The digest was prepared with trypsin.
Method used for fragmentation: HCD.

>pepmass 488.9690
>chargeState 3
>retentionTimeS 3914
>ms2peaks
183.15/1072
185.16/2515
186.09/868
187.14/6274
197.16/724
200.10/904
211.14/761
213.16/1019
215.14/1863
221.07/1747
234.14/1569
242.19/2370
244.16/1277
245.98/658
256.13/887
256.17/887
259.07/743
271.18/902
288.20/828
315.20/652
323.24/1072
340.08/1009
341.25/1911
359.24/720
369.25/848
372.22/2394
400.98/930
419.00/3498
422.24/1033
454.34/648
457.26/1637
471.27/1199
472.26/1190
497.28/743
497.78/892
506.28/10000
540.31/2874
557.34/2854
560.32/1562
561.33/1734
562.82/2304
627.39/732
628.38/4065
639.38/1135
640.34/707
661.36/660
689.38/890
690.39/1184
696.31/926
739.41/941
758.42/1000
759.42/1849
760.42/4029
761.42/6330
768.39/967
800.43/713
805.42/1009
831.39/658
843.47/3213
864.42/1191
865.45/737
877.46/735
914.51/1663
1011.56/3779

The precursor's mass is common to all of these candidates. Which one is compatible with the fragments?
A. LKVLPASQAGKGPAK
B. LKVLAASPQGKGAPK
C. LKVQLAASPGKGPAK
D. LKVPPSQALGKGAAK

A

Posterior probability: 99%
Fragment matches:
* 315.20 = y3
* 372.22 = y4
* 557.34 = y6
* 628.38 = y7
* 843.47 = y9
* 422.24 = y9 2+
* 914.51 = y10
* 1011.56 = y11
* 506.28 = y11 2+
* 562.82 = y12 2+
* 242.19 = b2
* 341.25 = b3
* 454.34 = b4
* 540.31 = y6-NH3
* 739.41 = y8-NH3
* 497.28 = y11-H2O 2+
* 323.24 = b3-H2O
* 256.13 = internal PAS
* 497.78 = y11-H2O 2+ isotope